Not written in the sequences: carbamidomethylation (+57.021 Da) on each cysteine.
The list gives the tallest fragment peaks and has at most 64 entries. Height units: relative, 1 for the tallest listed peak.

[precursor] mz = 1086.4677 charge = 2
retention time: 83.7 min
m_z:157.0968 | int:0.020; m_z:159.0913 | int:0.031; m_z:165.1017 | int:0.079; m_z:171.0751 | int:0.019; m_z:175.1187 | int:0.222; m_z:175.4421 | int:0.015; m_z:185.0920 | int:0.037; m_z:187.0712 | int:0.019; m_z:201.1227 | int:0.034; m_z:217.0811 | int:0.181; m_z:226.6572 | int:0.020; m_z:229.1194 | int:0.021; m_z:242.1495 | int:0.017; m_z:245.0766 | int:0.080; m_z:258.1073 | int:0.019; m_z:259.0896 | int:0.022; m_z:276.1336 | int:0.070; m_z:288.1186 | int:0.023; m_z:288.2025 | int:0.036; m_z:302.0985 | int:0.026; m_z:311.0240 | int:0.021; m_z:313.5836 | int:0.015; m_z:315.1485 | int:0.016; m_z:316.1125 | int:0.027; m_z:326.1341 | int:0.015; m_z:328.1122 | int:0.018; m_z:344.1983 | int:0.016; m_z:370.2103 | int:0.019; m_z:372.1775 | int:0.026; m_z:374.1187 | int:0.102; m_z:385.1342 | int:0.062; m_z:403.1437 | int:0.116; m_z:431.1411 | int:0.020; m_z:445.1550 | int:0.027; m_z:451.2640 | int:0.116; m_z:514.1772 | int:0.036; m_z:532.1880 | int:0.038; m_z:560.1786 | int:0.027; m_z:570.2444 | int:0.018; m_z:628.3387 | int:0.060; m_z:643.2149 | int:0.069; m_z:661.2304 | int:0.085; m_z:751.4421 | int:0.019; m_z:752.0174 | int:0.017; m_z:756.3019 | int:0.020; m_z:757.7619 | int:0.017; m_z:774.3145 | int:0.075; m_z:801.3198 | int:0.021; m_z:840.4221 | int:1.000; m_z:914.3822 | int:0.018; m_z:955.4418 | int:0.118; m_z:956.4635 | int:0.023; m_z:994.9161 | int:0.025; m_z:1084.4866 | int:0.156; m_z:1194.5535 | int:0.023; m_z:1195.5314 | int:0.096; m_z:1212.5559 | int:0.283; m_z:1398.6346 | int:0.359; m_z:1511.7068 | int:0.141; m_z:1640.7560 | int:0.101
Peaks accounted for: [(175.1187, "y1"), (288.2025, "y2"), (451.2640, "y3"), (840.4221, "y6"), (955.4418, "y7"), (1084.4866, "y8"), (1212.5559, "y9"), (1398.6346, "y10"), (1511.7068, "y11"), (1640.7560, "y12"), (217.0811, "b2"), (288.1186, "b3"), (403.1437, "b4"), (532.1880, "b5"), (661.2304, "b6"), (774.3145, "b7"), (1194.5535, "y9-H2O"), (1195.5314, "y9-NH3"), (385.1342, "b4-H2O"), (514.1772, "b5-H2O"), (643.2149, "b6-H2O"), (756.3019, "b7-H2O"), (187.0712, "internal DA"), (245.0766, "internal DE"), (258.1073, "internal QE"), (259.0896, "internal EE"), (302.0985, "internal DAD"), (316.1125, "internal ADE"), (372.1775, "internal EEL"), (374.1187, "internal DEE"), (431.1411, "internal DADE"), (445.1550, "internal ADEE"), (159.0913, "imm(W)")]
Peptide call: TDADEELWQEDPYEYIR (prob. 0.99)
Mods: none | Error: -5.6 ppm | Matched intensity: 84% | Cleavages seen: 13 of 16 | Protein match: Importin-7 (IPO7, O95373) | Species: Homo sapiens | Observed mass: 2170.921 Da

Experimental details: The sample was taken from Homo sapiens. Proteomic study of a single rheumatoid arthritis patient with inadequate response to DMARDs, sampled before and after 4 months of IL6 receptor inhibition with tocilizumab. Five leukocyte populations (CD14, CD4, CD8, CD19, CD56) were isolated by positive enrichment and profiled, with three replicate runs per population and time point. The sample: clinical group: rheumatoid arthritis; material: CD14+ monocytes; treatment: tocilizumab; time: 4 months; method: LC-MS/MS Q Exactive. Peptide fragmentation: HCD.